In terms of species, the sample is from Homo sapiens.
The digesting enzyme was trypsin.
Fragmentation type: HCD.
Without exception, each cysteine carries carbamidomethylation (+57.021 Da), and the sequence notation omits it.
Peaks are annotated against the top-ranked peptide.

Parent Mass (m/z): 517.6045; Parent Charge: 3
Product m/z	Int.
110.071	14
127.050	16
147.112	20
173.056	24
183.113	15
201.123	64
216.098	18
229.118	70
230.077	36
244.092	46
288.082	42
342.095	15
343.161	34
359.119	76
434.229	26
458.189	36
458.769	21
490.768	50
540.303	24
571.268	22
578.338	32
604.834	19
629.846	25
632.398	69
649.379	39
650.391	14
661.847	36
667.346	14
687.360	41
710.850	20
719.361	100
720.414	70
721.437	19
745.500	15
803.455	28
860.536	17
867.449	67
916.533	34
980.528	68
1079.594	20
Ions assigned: 147.112 (y1 +K); 578.338 (y4 +FQR); 649.379 (y5 +A); 720.414 (y6 +A); 867.449 (y7 +M(+15.99)); 434.229 (y7(2+)); 980.528 (y8 +L); 490.768 (y8(2+)); 1079.594 (y9 +V); 540.303 (y9(2+)); 604.834 (y10(2+) +E); 661.847 (y11(2+) +N); 719.361 (y12(2+) +D); 229.118 (b2 +ID); 343.161 (b3 +N); 571.268 (b5 +EV); 803.455 (y7-CH4SO); 916.533 (y8-CH4SO); 458.769 (y8-CH4SO(2+)); 629.846 (y11-CH4SO(2+)); 687.360 (y12-CH4SO(2+)); 710.850 (y12-NH3(2+)); 201.123 (a2); 216.098 (int. NE-CO); 230.077 (int. DN); 244.092 (int. NE); 359.119 (int. DNE); 458.189 (int. DNEV)
Sequences that fit:
* IDNEVLM(+15.99)AAFQRK - almost certain
Precursor mass error: -0.4 ppm
Share of listed intensity explained: 81%
Cleavages seen: 10 of 12
Protein match: Protein mono-ADP-ribosyltransferase PARP9 (PARP9, Q8IXQ6)
Protein's organism: Homo sapiens
Observed mass: 1549.792 Da
Residues whose order the peaks leave open: F10-R12